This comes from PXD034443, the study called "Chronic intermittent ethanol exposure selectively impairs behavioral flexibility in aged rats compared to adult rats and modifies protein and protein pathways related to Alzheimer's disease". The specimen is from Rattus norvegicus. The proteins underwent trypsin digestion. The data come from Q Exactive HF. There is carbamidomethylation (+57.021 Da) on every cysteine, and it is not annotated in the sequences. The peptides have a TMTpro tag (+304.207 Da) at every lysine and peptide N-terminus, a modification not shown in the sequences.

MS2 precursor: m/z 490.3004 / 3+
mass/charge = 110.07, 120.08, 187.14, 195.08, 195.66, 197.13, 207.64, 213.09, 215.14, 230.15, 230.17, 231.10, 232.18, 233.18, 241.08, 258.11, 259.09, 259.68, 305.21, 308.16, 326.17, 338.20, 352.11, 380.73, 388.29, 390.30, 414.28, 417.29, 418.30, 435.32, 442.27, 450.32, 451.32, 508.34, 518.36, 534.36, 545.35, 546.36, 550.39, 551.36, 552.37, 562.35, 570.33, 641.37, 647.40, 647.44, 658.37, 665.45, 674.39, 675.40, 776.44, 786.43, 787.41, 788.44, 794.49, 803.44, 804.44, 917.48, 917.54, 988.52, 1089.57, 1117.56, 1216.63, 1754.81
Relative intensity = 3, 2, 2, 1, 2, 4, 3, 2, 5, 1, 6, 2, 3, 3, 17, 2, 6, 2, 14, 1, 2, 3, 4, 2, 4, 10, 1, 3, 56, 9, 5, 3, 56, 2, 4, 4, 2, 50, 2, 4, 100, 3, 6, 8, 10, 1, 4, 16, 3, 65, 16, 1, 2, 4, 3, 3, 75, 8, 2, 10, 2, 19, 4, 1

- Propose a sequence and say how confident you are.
  LQEEITK - 90% / LQEELTK - 5%

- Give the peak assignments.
  451.32,y1
552.37,y2
665.45,y3
794.49,y4
418.30,b1
546.36,b2
675.40,b3
804.44,b4
534.36,y2-H2O
647.44,y3-H2O
658.37,b3-NH3
786.43,b4-H2O
787.41,b4-NH3
390.30,a1
518.36,a2
647.40,a3
776.44,a4
187.14,int(IT-CO)
197.13,int(IT-H2O)
215.14,int(IT)
231.10,int(EE-CO)
241.08,int(EE-H2O)
258.11,int(QE)
259.09,int(EE)
305.21,whole tag

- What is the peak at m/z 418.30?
  The peak at m/z 418.30 is the ion b1, which here means the first residue (L), charge 1+.

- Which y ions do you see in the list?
  y1, y2, y3 and y4.